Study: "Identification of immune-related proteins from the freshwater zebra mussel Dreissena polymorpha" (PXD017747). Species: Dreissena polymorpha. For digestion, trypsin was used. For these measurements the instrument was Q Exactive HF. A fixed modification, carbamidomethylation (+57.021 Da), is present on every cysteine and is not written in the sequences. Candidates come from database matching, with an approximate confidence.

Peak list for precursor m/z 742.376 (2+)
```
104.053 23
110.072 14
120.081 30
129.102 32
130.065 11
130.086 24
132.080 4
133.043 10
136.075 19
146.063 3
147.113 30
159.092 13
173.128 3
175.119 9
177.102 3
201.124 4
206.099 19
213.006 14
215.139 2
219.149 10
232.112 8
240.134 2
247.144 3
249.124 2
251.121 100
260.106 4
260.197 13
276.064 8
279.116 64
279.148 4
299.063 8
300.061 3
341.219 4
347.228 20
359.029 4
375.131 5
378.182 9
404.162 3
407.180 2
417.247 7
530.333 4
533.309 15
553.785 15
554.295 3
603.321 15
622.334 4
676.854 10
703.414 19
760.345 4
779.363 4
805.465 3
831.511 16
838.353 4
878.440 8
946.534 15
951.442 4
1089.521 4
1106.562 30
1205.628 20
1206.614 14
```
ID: MFVCDKGLWSLK (0.99)
Chemical formula: C68H106N16O17S2; Monoisotopic mass: 1482.7363 Da; Share of listed intensity explained: 76%; Bond coverage: 11 of 11; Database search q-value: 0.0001; Measured neutral mass: 1482.737 Da
Peak annotations: y1+ +K = 147.11; y2+ +L = 260.20; y3+ +S = 347.23; y4+ +W = 533.31; y6+ +GL = 703.41; y7+ +K = 831.51; y8+ +D = 946.53; y9+ +C = 1106.56; y9++ = 553.79; y10+ +V = 1205.63; y10++ = 603.32; y11++ +F = 676.85; b2+ +MF = 279.12; b3+ +V = 378.18; b7+ = 838.35; b8+ +L = 951.44; y1-H2O+ = 129.10; y1-NH3+ = 130.09; a2+ = 251.12; internal SL-CO = 173.13; internal SL = 201.12; internal FV-CO = 219.15; internal VC-CO = 232.11; internal FV = 247.14; internal VC = 260.11; internal CD = 276.06; internal VCD = 375.13; internal CDK = 404.16; M immonium = 104.05; F immonium = 120.08; C(cam) immonium = 133.04; W immonium = 159.09